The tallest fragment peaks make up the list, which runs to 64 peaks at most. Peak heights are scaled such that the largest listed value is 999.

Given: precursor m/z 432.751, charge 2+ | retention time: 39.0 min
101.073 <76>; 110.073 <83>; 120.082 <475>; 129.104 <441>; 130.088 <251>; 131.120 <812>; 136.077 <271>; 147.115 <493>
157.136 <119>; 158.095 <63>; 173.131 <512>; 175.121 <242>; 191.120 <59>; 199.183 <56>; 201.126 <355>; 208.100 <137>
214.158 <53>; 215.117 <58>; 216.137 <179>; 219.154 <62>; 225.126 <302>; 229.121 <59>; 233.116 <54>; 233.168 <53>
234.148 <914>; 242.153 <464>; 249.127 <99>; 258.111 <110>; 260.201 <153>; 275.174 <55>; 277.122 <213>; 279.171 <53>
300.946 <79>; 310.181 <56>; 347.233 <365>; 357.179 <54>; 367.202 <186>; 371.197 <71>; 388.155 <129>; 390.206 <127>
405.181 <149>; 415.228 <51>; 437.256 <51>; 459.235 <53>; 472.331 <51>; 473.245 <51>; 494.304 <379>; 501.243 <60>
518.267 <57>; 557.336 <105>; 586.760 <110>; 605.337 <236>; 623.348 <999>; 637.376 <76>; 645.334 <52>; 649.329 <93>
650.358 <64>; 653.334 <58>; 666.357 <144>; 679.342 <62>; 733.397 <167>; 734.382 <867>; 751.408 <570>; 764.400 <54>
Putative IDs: {"LQEFLSK": "99%"}
Chemical formula: C40H65N9O12
Backbone bonds with an ion: 6 of 6
Measured neutral mass: 863.487 Da
Order not fixed by the main ion series: none
Identified fragments: 623.348: y5; 234.148: y2; 734.382: y6-NH3; 751.408: y6; 173.131: LS-CO internal; 147.115: y1; 120.082: Imm-F; 242.153: b2; 129.104: y1-H2O; 494.304: y4; 347.233: y3; 201.126: LS internal; 225.126: b2-NH3; 130.088: y1-NH3; 605.337: y5-H2O; 277.122: EF internal; 367.202: y6-H2O++; 216.137: y2-H2O; 733.397: y6-H2O; 405.181: QEF internal; 390.206: EFL internal; 258.111: QE internal; 249.127: EF-CO internal; 101.073: Imm-Q; 371.197: b3; 501.243: b4-NH3; 518.267: b4; 214.158: a2

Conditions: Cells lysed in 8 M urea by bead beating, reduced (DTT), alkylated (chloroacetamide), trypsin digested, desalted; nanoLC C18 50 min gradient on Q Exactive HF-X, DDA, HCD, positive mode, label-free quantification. Cleavage enzyme: trypsin. For these measurements the instrument was Q Exactive HF-X and fragmentation was done by HCD.